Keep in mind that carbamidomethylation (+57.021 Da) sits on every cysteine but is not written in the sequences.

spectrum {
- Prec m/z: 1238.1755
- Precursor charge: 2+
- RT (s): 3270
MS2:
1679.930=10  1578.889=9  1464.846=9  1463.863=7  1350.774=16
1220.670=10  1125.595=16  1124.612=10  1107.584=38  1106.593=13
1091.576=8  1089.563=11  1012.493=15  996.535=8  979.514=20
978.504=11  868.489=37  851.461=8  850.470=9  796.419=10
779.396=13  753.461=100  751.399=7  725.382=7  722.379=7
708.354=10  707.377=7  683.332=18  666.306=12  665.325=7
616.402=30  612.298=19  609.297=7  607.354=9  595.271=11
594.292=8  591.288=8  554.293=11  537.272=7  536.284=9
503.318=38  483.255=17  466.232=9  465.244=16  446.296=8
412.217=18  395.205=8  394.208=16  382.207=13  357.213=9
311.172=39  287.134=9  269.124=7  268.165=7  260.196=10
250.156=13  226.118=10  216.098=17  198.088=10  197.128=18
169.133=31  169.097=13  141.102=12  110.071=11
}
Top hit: APVNTAELTDLLIQQN(deam)HIGSVIK 0.99
PTMs: deamidation on N16 | Elemental formula: C109H183N29O36 | Calculated mass: 2474.3381 Da | Error: -0.6 ppm | Explained intensity: 78% | Cleavages seen: 17 of 22 | Source protein: BRCA2 and CDKN1A-interacting protein (BCCIP, Q9P287) | Protein positions: 85-107 | Precursor neutral mass: 2474.336 Da
Interpreted peaks:
260.196	y2
446.296	y4
503.318	y5
616.402	y6
753.461	y7
868.489	y8
1124.612	y10
1350.774	y12
1463.863	y13
1578.889	y14
1679.930	y15
169.097	b2
268.165	b3
382.207	b4
483.255	b5
554.293	b6
683.332	b7
796.419	b8
1012.493	b10
850.470	y8-H2O
851.461	y8-NH3
979.514	y9-NH3
1106.593	y10-H2O
250.156	b3-H2O
465.244	b5-H2O
466.232	b5-NH3
536.284	b6-H2O
537.272	b6-NH3
665.325	b7-H2O
666.306	b7-NH3
779.396	b8-NH3
978.504	b18-NH3(2+)
141.102	a2
169.133	internal-PV-CO
197.128	internal-PV
198.088	internal-NT-H2O
216.098	internal-NT
269.124	internal-NTA-H2O
287.134	internal-NTA
311.172	internal-PVN
357.213	internal-IGSV
395.205	internal-HIGS
412.217	internal-PVNT
612.298	internal-PVNTAE
110.071	immonium H

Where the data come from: In terms of species, the sample is from Homo sapiens. Proteins were subjected to digestion with trypsin. The technique used to fragment the peptides was HCD.